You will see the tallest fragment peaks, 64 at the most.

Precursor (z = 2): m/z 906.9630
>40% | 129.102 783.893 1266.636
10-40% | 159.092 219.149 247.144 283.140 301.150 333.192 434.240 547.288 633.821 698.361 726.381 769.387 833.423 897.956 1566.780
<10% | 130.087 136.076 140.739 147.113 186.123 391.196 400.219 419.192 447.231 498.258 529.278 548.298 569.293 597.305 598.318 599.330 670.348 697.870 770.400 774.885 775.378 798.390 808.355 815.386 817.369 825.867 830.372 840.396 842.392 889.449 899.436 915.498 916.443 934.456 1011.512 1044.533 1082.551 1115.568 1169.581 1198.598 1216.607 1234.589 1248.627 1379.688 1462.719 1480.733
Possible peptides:
1. FVN[Deamidated]GKPSALEATYTWK	confident
Error: +1.1 ppm | Share of listed intensity explained: 84% | Bond coverage: 15 of 15 | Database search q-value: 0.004 | Stretches of unproven order: none
Ions assigned:
m/z 147.113: y1
m/z 333.192: y2
m/z 434.240: y3
m/z 597.305: y4
m/z 769.387: y6
m/z 1011.512: y8
m/z 1082.551: y9
m/z 1169.581: y10
m/z 1266.636: y11
m/z 633.821: y11^2+
m/z 697.870: y12^2+
m/z 726.381: y13^2+
m/z 1566.780: y14
m/z 783.893: y14^2+
m/z 833.423: y15^2+
m/z 247.144: b2
m/z 419.192: b4
m/z 547.288: b5
m/z 915.498: b9
m/z 1044.533: b10
m/z 1115.568: b11
m/z 1379.688: b13
m/z 1480.733: b14
m/z 129.102: y1-18
m/z 130.087: y1-17
m/z 1248.627: y11-18
m/z 774.885: y14-18^2+
m/z 775.378: y14-17^2+
m/z 529.278: b5-18
m/z 1462.719: b14-18
m/z 219.149: a2
m/z 391.196: a4
m/z 897.956: precursor-18^2+
m/z 186.123: int(GK)
m/z 301.150: int(N[Deamidated]GK)
m/z 400.219: int(VN[Deamidated]GK)
m/z 498.258: int(PSALE)
m/z 569.293: int(PSALEA)
m/z 136.076: immonium Y
m/z 159.092: immonium W
m/z 548.298: b5 isotope
m/z 598.318: y4 isotope
m/z 698.361: y12^2+ isotope
m/z 770.400: y6 isotope

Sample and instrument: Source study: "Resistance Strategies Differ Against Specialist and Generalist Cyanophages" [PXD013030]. Recorded for this sample: organism: Synechococcus; treatment: cyanophage infection. Enzymatic digestion was performed using trypsin. Fragment spectra were generated by HCD and measured on Q Exactive.